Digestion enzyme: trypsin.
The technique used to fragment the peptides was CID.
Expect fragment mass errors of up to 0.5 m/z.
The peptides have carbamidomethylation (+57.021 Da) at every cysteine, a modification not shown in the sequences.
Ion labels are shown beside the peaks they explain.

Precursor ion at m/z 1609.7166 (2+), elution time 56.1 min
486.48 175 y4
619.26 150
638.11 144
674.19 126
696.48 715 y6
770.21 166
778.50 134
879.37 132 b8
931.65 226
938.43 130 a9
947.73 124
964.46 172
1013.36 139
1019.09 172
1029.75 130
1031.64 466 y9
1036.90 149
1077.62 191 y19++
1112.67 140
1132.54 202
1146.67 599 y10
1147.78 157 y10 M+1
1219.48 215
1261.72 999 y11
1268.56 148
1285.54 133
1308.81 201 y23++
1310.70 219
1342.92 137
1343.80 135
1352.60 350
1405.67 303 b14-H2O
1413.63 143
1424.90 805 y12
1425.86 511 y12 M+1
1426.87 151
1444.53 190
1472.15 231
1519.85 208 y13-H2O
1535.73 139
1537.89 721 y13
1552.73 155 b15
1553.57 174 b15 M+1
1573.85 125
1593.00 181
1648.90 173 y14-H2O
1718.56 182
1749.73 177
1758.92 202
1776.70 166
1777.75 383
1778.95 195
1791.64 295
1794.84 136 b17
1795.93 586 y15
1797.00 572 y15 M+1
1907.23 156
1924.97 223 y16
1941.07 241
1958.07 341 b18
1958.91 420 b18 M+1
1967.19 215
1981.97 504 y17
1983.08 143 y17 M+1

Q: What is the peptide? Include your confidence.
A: TADDISFESVDGGEEELYDDYGDPIEIPK, probability 90%

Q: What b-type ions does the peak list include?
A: b8, b15, b17 and b18.

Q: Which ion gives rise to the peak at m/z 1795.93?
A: At m/z 1795.93 the ion is y15, which denotes the last 15 residues (EELYDDYGDPIEIPK), charge 1+.

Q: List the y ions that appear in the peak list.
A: y4, y6, y9, y10, y11, y12, y13, y15, y16, y17, y19 and y23.